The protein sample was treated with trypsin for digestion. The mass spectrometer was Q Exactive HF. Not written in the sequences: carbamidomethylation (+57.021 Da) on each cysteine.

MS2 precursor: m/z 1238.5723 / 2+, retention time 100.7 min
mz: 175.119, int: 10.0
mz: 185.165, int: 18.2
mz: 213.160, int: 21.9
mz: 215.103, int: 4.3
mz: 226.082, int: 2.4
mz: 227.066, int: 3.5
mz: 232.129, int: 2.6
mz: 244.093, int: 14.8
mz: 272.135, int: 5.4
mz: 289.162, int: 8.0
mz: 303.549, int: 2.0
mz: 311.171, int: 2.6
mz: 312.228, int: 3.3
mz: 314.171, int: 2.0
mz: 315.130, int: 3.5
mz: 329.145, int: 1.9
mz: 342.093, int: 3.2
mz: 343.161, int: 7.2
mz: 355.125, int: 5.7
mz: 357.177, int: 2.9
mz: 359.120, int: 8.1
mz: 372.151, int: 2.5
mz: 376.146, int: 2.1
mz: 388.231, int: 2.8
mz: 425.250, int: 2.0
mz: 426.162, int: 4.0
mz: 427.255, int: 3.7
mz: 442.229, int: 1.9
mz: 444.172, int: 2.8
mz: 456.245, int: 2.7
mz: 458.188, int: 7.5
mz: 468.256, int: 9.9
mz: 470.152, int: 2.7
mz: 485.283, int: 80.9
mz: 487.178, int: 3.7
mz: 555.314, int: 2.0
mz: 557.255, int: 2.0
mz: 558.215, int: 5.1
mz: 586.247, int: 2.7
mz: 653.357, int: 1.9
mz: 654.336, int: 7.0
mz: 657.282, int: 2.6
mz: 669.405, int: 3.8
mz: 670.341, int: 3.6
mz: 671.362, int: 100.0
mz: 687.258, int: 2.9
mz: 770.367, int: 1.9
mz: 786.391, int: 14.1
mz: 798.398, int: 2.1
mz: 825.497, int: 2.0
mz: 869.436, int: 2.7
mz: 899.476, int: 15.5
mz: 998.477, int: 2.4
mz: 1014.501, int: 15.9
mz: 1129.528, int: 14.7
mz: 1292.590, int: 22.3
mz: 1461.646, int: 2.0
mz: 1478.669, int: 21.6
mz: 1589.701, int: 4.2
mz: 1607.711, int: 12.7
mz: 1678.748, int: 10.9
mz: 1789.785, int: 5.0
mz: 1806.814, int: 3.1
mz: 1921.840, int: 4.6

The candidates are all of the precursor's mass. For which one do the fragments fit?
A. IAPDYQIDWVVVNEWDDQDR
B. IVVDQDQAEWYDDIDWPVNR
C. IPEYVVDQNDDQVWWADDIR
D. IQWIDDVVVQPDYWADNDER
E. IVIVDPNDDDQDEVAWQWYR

B, i.e. IVVDQDQAEWYDDIDWPVNR. b and y ions that find a matching peak: 1 for A, 23 for B, 1 for C, 1 for D and 2 for E.

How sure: 0.99
Peaks accounted for:
175.119,y1
289.162,y2
388.231,y3
485.283,y4
671.362,y5
786.391,y6
899.476,y7
1014.501,y8
1129.528,y9
1292.590,y10
1478.669,y11
1607.711,y12
1678.748,y13
1806.814,y14
1921.840,y15
213.160,b2
312.228,b3
427.255,b4
555.314,b5
670.341,b6
798.398,b7
869.436,b8
998.477,b9
272.135,y2-NH3
468.256,y4-NH3
654.336,y5-NH3
1461.646,y11-NH3
1589.701,y12-H2O
1789.785,y14-NH3
185.165,a2
215.103,int VD
244.093,int DQ
311.171,int PVN
314.171,int VVD
315.130,int DQA
329.145,int QAE
343.161,int VDQ
359.120,int DQD
372.151,int QDQ
442.229,int VVDQ
444.172,int DQAE
458.188,int VDQD
487.178,int DQDQ